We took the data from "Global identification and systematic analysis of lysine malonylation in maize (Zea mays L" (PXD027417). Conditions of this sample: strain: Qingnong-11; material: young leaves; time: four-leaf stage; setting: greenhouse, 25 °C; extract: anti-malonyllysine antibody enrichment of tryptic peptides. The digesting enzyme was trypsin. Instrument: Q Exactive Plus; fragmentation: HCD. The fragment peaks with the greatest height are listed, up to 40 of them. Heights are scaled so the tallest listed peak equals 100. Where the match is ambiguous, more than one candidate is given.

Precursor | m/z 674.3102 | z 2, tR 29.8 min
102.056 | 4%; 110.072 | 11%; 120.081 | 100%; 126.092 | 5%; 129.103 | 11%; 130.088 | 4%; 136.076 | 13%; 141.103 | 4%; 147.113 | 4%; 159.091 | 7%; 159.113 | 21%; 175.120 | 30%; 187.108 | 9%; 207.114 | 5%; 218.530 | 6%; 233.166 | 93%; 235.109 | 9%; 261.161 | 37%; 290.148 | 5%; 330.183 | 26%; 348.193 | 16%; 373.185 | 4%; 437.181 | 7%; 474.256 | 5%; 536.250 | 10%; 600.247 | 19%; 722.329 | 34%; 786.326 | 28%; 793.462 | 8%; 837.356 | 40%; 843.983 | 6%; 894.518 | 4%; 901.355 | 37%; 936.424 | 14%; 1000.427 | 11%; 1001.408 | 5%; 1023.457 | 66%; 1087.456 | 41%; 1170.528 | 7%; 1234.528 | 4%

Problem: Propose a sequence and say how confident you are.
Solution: {"LFSVDWYM[+15.9949]DR": "99%"}

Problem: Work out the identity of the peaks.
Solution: 120.081 [Imm-F], 233.166 [a2], 1023.457 [y8-CH4SO], 1087.456 [y8], 837.356 [y6-CH4SO], 261.161 [b2], 901.355 [y6], 722.329 [y5-CH4SO], 175.120 [y1], 786.326 [y5], 330.183 [b3-H2O], 159.113 [int(SV-CO)], 600.247 [y4], 348.193 [b3], 936.424 [y7-CH4SO], 136.076 [Imm-Y], 1000.427 [y7], 536.250 [y4-CH4SO], 187.108 [int(SV)], 235.109 [int(FS)], 159.091 [Imm-W], 437.181 [y3], 1170.528 [y9-CH4SO], 290.148 [y2], 207.114 [int(FS-CO)], 1234.528 [y9], 373.185 [y3-CH4SO]

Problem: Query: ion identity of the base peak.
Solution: The identity of the m/z 120.081 peak is Imm-F: the immonium ion of phenylalanine.

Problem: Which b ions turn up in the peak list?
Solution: b2 and b3.

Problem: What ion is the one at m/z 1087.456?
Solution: Ion: y8. m/z: 1087.456. Corresponds to the last 8 residues (SVDWYMDR), charge 1+.

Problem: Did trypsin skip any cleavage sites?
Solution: None were missed.